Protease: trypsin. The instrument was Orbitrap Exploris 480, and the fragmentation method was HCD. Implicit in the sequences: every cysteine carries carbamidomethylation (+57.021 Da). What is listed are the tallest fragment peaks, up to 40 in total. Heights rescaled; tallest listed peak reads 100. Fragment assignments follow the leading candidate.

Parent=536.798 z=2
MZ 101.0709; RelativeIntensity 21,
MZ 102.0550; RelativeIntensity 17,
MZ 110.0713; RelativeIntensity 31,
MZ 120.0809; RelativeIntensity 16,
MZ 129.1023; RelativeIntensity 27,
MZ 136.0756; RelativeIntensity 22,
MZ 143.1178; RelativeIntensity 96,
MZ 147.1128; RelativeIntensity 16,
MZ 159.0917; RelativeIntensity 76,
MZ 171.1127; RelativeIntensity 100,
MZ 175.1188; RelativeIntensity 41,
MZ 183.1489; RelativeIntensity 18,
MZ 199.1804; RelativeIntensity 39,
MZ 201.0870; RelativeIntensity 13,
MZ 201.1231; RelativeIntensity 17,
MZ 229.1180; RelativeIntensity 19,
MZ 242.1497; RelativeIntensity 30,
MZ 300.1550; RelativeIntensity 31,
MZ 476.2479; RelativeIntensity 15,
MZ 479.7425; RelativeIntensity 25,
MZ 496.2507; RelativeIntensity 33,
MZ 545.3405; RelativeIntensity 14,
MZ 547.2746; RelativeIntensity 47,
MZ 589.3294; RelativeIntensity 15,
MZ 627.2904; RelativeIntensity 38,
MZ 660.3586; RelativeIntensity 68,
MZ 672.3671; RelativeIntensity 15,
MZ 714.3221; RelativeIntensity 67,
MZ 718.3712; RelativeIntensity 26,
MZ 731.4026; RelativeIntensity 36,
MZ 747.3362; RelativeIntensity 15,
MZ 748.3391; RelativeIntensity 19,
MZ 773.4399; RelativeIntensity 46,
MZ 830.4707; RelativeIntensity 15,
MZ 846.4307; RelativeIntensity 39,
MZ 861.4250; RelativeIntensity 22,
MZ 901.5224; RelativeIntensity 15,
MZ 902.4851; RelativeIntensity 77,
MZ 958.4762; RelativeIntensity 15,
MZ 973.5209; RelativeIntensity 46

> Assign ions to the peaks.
{"E immonium": 102.0550, "y1-H2O": 129.1023, "a2": 143.1178, "y1": 147.1128, "b2": 171.1127, "internal-AE": 201.0870, "y2-NH3": 201.1231, "b3": 300.1550, "y5": 547.2746, "y6": 660.3586, "y7": 773.4399, "y8": 902.4851, "y9": 973.5209}

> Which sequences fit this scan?
VAELIEEAAK, probability 0.99
Probably mixed in: LLQELATER (2+), giving y1 175.1188, y4 476.2479, y5 589.3294, y6 718.3712, y7 846.4307